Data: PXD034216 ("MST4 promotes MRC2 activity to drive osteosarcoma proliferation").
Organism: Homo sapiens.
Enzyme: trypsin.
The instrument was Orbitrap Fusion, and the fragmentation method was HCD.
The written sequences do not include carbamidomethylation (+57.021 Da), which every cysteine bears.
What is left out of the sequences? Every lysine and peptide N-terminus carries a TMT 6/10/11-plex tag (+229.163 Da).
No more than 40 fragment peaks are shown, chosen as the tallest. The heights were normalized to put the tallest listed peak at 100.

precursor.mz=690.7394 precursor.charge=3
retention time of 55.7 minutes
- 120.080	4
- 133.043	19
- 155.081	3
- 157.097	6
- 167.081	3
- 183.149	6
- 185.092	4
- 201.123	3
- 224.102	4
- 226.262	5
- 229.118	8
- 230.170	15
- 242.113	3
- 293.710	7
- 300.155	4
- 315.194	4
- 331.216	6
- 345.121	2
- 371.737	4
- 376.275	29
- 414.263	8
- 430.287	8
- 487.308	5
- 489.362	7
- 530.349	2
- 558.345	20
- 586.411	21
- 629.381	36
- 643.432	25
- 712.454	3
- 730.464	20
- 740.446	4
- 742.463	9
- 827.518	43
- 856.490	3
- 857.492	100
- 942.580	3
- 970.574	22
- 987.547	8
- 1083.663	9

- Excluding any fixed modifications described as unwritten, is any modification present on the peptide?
  No, nothing to report.

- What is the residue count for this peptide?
  A total of 16 residues.

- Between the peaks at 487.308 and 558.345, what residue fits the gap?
  The two peaks differ by 71.037; this matches alanine (A), residue mass 71.037.

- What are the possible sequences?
  TVGAALDILCPSGPIK
Confidence: 0.99
Alternatives: none

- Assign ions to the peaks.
  m/z 133.043: Imm-C(cam)
m/z 155.081: int(GP)
m/z 157.097: int(VG)
m/z 167.081: int(PS-H2O)
m/z 185.092: int(PS)
m/z 201.123: int(LD-CO)
m/z 224.102: int(PSG-H2O)
m/z 229.118: int(LD)
m/z 230.170: tag ion
m/z 242.113: int(PSG)
m/z 293.710: y3^2+
m/z 300.155: int(ALD)
m/z 331.216: b1
m/z 345.121: int(CPS)
m/z 376.275: y1
m/z 414.263: y6^2+
m/z 430.287: b2
m/z 487.308: b3
m/z 489.362: y2
m/z 530.349: a4
m/z 558.345: b4
m/z 586.411: y3
m/z 629.381: b5
m/z 643.432: y4
m/z 712.454: y5-H2O
m/z 730.464: y5
m/z 742.463: b6
m/z 827.518: y6
m/z 857.492: b7
m/z 942.580: a8
m/z 970.574: b8
m/z 987.547: y7
m/z 1083.663: b9

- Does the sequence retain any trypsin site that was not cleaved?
  None present.

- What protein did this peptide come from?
  Beta-galactosidase (GLB1, P16278), residues 384 to 399.